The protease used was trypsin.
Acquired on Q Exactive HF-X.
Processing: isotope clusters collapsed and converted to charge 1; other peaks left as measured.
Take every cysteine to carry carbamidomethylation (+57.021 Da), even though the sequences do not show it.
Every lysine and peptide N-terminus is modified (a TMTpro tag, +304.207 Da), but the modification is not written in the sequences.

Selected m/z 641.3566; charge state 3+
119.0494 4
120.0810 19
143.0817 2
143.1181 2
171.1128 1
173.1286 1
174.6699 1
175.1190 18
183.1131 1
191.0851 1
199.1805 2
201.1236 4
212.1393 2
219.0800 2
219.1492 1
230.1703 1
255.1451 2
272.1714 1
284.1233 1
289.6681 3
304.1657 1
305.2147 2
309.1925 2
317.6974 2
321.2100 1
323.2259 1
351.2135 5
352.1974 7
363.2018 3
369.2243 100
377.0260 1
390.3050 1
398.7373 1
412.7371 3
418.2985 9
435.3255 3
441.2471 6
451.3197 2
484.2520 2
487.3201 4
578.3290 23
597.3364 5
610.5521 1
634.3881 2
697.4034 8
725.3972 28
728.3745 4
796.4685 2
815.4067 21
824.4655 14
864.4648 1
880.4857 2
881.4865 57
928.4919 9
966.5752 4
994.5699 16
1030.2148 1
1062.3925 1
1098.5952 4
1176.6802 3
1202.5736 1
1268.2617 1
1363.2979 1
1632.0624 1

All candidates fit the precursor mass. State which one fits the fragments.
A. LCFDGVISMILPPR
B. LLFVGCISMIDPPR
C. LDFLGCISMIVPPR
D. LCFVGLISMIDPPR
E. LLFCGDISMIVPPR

D = LCFVGLISMIDPPR.

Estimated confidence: almost certain
Annotation:
120.0810,imm. F
143.1181,int(GL-CO)
171.1128,int(GL)
173.1286,int(IS-CO)
175.1190,y1
183.1131,int(IS-H2O)
191.0851,int(SM-CO)
201.1236,int(IS)
219.0800,int(SM)
255.1451,y2-NH3
272.1714,y2
304.1657,int(FVG)
305.2147,tag ion
351.2135,y3-H2O
352.1974,y3-NH3
369.2243,y3
390.3050,a1
418.2985,b1
484.2520,y4
578.3290,b2
597.3364,y5
697.4034,a3
725.3972,b3
728.3745,y6
796.4685,a4
815.4067,y7
824.4655,b4
881.4865,b5
928.4919,y8
966.5752,a6
994.5699,b6
1098.5952,y10
1176.6802,b8-H2O